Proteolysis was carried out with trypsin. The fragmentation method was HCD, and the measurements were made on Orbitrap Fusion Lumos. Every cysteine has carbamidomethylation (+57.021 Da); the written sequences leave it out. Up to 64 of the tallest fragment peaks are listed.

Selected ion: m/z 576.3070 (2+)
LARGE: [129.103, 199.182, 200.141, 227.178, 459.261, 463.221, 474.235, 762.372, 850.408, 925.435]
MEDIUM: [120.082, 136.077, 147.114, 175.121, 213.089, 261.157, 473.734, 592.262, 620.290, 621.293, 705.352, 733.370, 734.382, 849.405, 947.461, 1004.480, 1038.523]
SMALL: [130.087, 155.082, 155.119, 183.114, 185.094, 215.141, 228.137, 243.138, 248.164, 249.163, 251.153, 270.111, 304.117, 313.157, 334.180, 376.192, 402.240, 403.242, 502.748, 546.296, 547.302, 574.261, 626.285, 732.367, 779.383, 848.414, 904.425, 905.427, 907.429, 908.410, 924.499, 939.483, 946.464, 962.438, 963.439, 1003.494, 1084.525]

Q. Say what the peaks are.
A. y8 at 925.435 | a2 at 199.182 | y7 at 762.372 | y4 at 463.221 | b2 at 227.178 | y1-H2O at 129.103 | immonium Y at 136.077 | y5 at 592.262 | y9 at 1038.523 | y2 at 261.157 | y1 at 147.114 | y6 at 705.352 | internal IE-CO at 215.141 | internal LYG at 334.180 | y3 at 376.192 | y5-H2O at 574.261 | y8-NH3 at 908.410 | internal IE at 243.138 | y1-NH3 at 130.087 | y8-H2O at 907.429

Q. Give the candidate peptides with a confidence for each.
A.
#1 ILYGIESDNK | 0.99

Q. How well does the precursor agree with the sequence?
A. Referenced to the computed m/z of 576.3008, the error is +10.8 ppm.